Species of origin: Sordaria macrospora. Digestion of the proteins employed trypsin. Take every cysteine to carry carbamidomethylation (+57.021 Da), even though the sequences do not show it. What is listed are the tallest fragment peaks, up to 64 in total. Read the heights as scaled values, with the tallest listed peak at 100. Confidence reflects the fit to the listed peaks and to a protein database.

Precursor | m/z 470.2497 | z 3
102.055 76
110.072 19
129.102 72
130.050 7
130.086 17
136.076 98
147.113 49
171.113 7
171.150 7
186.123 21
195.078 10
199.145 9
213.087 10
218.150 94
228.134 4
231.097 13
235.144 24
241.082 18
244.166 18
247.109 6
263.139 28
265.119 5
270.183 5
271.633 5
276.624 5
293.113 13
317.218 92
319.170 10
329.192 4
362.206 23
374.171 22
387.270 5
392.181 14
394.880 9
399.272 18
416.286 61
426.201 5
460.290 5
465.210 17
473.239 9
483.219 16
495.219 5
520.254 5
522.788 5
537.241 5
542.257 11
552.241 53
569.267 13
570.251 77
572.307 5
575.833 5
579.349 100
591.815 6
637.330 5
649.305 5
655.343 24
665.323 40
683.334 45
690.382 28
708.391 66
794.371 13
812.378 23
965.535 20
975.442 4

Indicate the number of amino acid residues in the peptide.
Peptide length = 13 residues.

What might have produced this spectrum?
  EEGKGSIEYVVAK 0.99

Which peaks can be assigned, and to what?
{"a1": 102.055, "y1-H2O": 129.102, "y1-NH3": 130.086, "immonium Y": 136.076, "y1": 147.113, "int. VA": 171.113, "int. VV-CO": 171.150, "int. GK": 186.123, "int. VV": 199.145, "y2": 218.150, "a2": 231.097, "int. YV-CO": 235.144, "b2-H2O": 241.082, "int. YV": 263.139, "int. EY-CO": 265.119, "int. VVA": 270.183, "int. EY": 293.113, "y3": 317.218, "int. YVV": 362.206, "int. EYV-H2O": 374.171, "int. EYV": 392.181, "y4": 416.286, "b4-H2O": 426.201, "b5-H2O": 483.219, "b6-H2O": 570.251, "y5": 579.349, "b7-H2O": 683.334, "y6-H2O": 690.382, "y6": 708.391, "b8-H2O": 812.378, "y9": 965.535, "b9-H2O": 975.442}

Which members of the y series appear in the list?
y1, y2, y3, y4, y5, y6 and y9.

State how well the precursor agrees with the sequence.
Calculation gives m/z 470.2488, hence an error of +1.9 ppm.